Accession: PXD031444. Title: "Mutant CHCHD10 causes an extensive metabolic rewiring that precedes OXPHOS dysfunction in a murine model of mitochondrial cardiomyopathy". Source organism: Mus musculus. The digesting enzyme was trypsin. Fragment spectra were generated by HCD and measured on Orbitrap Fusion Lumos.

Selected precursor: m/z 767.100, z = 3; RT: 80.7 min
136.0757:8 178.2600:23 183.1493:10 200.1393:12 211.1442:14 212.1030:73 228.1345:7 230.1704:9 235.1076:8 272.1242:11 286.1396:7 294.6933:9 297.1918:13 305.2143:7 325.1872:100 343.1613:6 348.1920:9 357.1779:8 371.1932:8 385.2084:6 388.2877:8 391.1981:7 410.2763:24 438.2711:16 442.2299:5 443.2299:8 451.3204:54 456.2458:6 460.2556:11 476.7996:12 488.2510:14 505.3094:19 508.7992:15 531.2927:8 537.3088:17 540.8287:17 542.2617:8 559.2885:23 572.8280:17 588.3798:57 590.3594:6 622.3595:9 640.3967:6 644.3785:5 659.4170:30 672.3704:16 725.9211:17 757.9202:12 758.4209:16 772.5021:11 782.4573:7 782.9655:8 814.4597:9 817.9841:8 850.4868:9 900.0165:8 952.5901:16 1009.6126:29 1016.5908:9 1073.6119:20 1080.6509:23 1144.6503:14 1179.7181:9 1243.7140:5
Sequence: IPNIYAIGDVVAGPM[+15.9949]LAHK[+304.2071]
Assignment confidence: highly likely
Runners-up: IPNIYAIGDVVAGP[+15.9949]MLAHK[+304.2071] (less likely)
Too few site-determining ions to place the modification firmly.
Chemical formula: C99[13C]7H172N24[15N]2O28S
Calculated monoisotopic mass: 2298.2731 Da
Share of listed intensity explained: 86%
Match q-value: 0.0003
From protein: Dihydrolipoyl dehydrogenase, mitochondrial (Dld, O08749)
Residues: 347-365
Organism: Mus musculus
Labelled peaks (first sequence): 325.1872 (b3); 212.1030 (internal PN); 588.3798 (y2); 451.3204 (y1); 659.4170 (y3); 1009.6126 (y7-CH4SO); 410.2763 (a4); 1080.6509 (y8-CH4SO); 559.2885 (internal PNIYA); 1073.6119 (y7); 505.3094 (y7-CH4SO++); 537.3088 (y7++); 572.8280 (y8++); 540.8287 (y8-CH4SO++); 725.9211 (y12-CH4SO++); 672.3704 (b6); 952.5901 (y6-CH4SO); 438.2711 (b4); 758.4209 (y12++ isotope); 508.7992 (y6++); 1144.6503 (y8); 488.2510 (internal PNIY); 211.1442 (b2); 297.1918 (a3); 757.9202 (y12++); 476.7996 (y6-CH4SO++); 200.1393 (internal NI-CO); 772.5021 (y4); 272.1242 (internal GDV); 183.1493 (a2); 622.3595 (y9++); 1016.5908 (y6); 814.4597 (y13++); 294.6933 (y2++); 1179.7181 (y9-CH4SO); 348.1920 (internal IYA); 357.1779 (internal AIGD); 136.0757 (imm Y); 235.1076 (internal YA); 371.1932 (internal GDVV); 228.1345 (internal NI); 305.2143 (intact tag); 286.1396 (internal IGD); 391.1981 (internal NIY); 385.2084 (internal IGDV); 590.3594 (y9-CH4SO++); 644.3785 (a6); 1243.7140 (y9)